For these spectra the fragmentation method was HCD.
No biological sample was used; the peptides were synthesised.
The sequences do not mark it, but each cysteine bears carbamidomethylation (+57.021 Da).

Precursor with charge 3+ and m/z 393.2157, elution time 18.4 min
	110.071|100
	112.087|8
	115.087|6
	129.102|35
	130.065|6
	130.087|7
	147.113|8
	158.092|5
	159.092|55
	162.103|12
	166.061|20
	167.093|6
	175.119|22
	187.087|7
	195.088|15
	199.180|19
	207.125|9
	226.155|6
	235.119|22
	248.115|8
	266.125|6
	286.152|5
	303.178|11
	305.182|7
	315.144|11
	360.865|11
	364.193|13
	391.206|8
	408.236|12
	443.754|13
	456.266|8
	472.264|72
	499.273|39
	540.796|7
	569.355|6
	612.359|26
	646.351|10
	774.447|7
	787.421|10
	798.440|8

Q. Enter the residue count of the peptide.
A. The peptide is 11 residues long.

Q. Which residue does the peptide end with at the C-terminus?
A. R (arginine).

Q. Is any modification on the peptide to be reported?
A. Modifications to report: none.

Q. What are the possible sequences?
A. PHGAWLGRAGR - firm

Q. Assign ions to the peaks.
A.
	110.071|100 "immonium H"
	112.087|8 "immonium R-NH3"
	115.087|6 "none"
	129.102|35 "none"
	130.065|6 "none"
	130.087|7 "none"
	147.113|8 "none"
	158.092|5 "y1-NH3"
	159.092|55 "immonium W"
	162.103|12 "none"
	166.061|20 "none"
	167.093|6 "int. HG-CO"
	175.119|22 "y1"
	187.087|7 "none"
	195.088|15 "int. HG"
	199.180|19 "none"
	207.125|9 "a2"
	226.155|6 "none"
	235.119|22 "b2"
	248.115|8 "none"
	266.125|6 "b5-H2O++"
	286.152|5 "y3-NH3"
	303.178|11 "y3"
	305.182|7 "none"
	315.144|11 "int. GAW"
	360.865|11 "y10+++"
	364.193|13 "none"
	391.206|8 "none"
	408.236|12 "y7++"
	443.754|13 "y8++"
	456.266|8 "none"
	472.264|72 "y9++"
	499.273|39 "y5-NH3"
	540.796|7 "y10++"
	569.355|6 "none"
	612.359|26 "y6-NH3"
	646.351|10 "none"
	774.447|7 "none"
	787.421|10 "none"
	798.440|8 "y7-NH3"